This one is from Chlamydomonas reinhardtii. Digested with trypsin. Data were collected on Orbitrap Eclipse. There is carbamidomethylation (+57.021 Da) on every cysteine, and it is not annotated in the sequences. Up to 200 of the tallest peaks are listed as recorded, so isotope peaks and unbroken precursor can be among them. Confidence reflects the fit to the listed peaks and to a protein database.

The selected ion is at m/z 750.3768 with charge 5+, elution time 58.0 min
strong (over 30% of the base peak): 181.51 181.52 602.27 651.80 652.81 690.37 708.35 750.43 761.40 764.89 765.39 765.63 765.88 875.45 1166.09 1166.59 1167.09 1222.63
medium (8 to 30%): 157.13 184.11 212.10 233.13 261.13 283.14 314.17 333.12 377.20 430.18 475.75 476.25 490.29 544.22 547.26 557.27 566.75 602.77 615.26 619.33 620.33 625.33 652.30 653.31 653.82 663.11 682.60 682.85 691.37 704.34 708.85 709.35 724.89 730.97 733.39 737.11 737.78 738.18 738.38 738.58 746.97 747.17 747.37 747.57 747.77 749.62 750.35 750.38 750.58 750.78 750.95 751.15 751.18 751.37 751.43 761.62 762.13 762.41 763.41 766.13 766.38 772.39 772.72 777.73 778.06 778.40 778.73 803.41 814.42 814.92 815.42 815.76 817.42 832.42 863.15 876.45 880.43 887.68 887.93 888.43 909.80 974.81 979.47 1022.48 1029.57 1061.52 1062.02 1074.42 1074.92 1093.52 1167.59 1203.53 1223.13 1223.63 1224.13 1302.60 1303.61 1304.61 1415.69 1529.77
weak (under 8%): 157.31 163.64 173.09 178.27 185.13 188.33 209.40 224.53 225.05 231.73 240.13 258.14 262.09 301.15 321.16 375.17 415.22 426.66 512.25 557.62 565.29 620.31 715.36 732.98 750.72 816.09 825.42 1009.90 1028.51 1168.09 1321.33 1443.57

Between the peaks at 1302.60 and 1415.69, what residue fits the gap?
The interval measures 113.09 and matches leucine or isoleucine (L/I), residue mass 113.08.

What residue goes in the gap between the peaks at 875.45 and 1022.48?
The match is methionine (M) with oxidation: gap 147.03, residue mass 147.04.

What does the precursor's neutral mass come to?
A neutral mass of 3746.848 Da follows from (m/z − 1.00728) × 5.

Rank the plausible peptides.
#1 M[+15.9949]LNEDELRDAVLLVFANKQDLPNAM[+15.9949]NAAEITEK (prob. 99%)

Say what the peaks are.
{"377.20": "y3 +TEK", "490.29": "y4 +I", "619.33": "y5 +E", "690.37": "y6 +A", "761.40": "y7 +A", "875.45": "y8 +N", "1022.48": "y9 +M[+15.9949]", "1093.52": "y10 +A", "547.26": "y10^2+", "1304.61": "y12 +PN", "652.81": "y12^2+", "261.13": "b2 +M[+15.9949]L", "375.17": "b3 +N", "566.75": "b9^2+", "1203.53": "b10 +A", "602.27": "b10^2+", "1302.60": "b11 +V", "651.80": "b11^2+", "1415.69": "b12 +L", "708.35": "b12^2+", "764.89": "b13^2+ +L", "814.42": "b14^2+ +V", "1166.09": "b20^2+", "777.73": "b20^3+", "1222.63": "b21^2+ +L", "258.14": "y2-H2O", "233.13": "a2", "746.97": "p-NH3^5+", "184.11": "internal PN-CO", "212.10": "internal PN", "262.09": "internal M[+15.9949]N", "283.14": "internal PNA", "314.17": "internal AEI", "333.12": "internal NAM[+15.9949]", "415.22": "internal AEIT", "430.18": "internal PNAM[+15.9949]", "544.22": "internal PNAM[+15.9949]N", "615.26": "internal PNAM[+15.9949]NA", "602.77": "b10^2+ isotope", "620.33": "y5 isotope", "652.30": "b11^2+ isotope", "653.31": "y12^2+ isotope", "653.82": "y12^2+ 2nd isotope", "691.37": "y6 isotope", "708.85": "b12^2+ isotope", "709.35": "b12^2+ 2nd isotope", "747.17": "p-NH3^5+ isotope", "747.37": "p-NH3^5+ 2nd isotope", "747.57": "p-NH3^5+ 3rd isotope", "762.41": "y7 isotope", "763.41": "y7 2nd isotope", "765.39": "b13^2+ isotope", "765.88": "b13^2+ 2nd isotope", "766.38": "b13^2+ 3rd isotope", "778.06": "b20^3+ isotope", "778.40": "b20^3+ 2nd isotope", "778.73": "b20^3+ 3rd isotope", "814.92": "b14^2+ isotope", "815.42": "b14^2+ 2nd isotope", "876.45": "y8 isotope", "1166.59": "b20^2+ isotope", "1167.09": "b20^2+ 2nd isotope", "1167.59": "b20^2+ 3rd isotope", "1223.13": "b21^2+ isotope", "1223.63": "b21^2+ 2nd isotope", "1224.13": "b21^2+ 3rd isotope", "1303.61": "b11 isotope"}

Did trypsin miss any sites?
Missed cleavage count: 2; located after R8 and K18.

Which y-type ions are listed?
y3, y4, y5, y6, y7, y8, y9, y10 and y12.